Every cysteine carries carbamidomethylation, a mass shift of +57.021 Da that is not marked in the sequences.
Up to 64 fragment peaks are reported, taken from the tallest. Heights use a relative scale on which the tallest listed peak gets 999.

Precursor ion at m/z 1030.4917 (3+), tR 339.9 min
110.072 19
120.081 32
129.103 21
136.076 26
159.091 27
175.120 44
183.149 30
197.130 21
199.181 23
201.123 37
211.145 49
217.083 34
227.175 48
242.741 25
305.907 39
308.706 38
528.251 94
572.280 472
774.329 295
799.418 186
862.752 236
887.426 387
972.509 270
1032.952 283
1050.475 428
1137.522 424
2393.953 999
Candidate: LIYSTDTEVLTDACWALSYISDGPNER [very likely, 90%]
Molecular formula: C135H205N33O48S; Error: +6.4 ppm; Matched intensity: 49%; Bond coverage: 7 of 26; From protein: Importin subunit alpha (BN1205_056000, A0A0F7UQ95); Protein's organism: Toxoplasma gondii; Precursor neutral mass: 3088.453 Da
What each peak is: 175.120: y1, 572.280: y5, 774.329: y7, 887.426: y8, 1050.475: y9, 1137.522: y10, 227.175: b2, 199.181: a2, 201.123: internal-LS, 217.083: internal-TD, 136.076: imm(Y), 159.091: imm(W)

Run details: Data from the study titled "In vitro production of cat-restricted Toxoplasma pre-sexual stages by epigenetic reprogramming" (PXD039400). Organisms in this study: Homo sapiens and Toxoplasma gondii RH. Enzyme used for proteolysis: trypsin. Instrument = Q Exactive HF.